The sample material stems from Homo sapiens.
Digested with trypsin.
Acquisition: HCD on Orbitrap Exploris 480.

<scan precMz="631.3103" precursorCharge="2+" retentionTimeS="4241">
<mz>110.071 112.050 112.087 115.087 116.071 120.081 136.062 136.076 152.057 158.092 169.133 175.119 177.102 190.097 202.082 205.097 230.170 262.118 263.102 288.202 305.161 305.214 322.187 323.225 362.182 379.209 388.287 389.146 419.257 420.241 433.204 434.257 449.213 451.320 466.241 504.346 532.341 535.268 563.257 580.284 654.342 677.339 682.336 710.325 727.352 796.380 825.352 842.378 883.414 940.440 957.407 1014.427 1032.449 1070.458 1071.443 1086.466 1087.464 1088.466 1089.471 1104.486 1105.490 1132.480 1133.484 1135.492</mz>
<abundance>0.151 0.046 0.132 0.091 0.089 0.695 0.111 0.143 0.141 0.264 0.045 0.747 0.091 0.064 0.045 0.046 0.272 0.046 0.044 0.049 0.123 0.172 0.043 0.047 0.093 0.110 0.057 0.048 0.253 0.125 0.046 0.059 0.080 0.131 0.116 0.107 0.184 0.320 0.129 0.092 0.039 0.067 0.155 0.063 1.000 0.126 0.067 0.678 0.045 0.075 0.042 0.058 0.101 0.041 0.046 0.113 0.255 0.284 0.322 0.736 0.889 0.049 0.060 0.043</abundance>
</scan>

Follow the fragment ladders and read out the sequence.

The precursor at m/z 631.3103, charge 2+, has a neutral mass of 1260.606 Da.

With water plus a proton (19.018) as the starting point, the y ladder from the C-terminus reads:
y1 175.119: +156.101 = R
y2 322.187: +147.068 = F
y3 379.209: +57.022 = G
y4 466.241: +87.032 = S
y5 580.284: +114.043 = N
y6 727.352: +147.068 = F
y7 842.378: +115.026 = D
From the final y ion to the whole peptide (MH+): 419.24 = D with the terminal +304.21

Starting from a proton (1.007), the b series reads from the N-terminus:
b1 420.241: +419.234 = D with the terminal +304.21
b2 535.268: +115.027 = D
b3 682.336: +147.068 = F
b4 796.380: +114.044 = N
b5 883.414: +87.034 = S
b6 940.440: +57.026 = G
Taking water and the last b ion from MH+ leaves 303.16 = possibly F + R

Peptide: (tmtpro)-DDFNSGFR | calculated mass: 1260.606 Da.

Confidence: 99%
Labelled peaks:
727.352: y6
175.119: y1
120.081: Imm-F
842.378: y7
535.268: b2
158.092: y1-NH3
305.214: tag ion
682.336: b3
112.087: Imm-R-NH3
563.257: y5-NH3
796.380: b4
420.241: b1
305.161: y2-NH3
466.241: y4
379.209: y3
362.182: y3-NH3
580.284: y5
177.102: internal GF-CO
449.213: y4-NH3
940.440: b6
825.352: y7-NH3
710.325: y6-NH3
205.097: internal GF
262.118: internal FN
202.082: internal NS
883.414: b5
263.102: internal DF
322.187: y2
654.342: a3